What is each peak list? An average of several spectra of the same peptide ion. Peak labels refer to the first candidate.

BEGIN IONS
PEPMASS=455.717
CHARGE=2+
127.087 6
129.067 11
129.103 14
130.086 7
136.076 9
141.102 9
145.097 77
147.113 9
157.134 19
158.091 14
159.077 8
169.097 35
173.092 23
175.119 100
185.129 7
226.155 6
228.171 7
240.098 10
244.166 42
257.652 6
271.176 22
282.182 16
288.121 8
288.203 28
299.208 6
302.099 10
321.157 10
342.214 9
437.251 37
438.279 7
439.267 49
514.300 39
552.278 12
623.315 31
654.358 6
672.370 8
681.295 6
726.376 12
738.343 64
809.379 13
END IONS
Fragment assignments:
Imm-Y: 136.08
a2: 145.10
y1-NH3: 158.09
b2: 173.09
y1: 175.12
b3: 288.12
int DAD: 302.10
y2-NH3: 321.16
y3: 437.25
y4: 552.28
y5: 623.32
y6: 738.34
y7: 809.38
Call: TADADVYR
Certainty: 99%
Chemical formula: C38H59N11O15
Monoisotopic mass: 909.4192 Da
Intensity explained: 50%
From protein: Tyrosine--tRNA ligase (tyrS, P0AGJ9)
Protein positions: 263-270
Organism: Escherichia coli
Order taken from the database: V6-Y7

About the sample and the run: Source organism: Escherichia coli. Fragmentation type: HCD.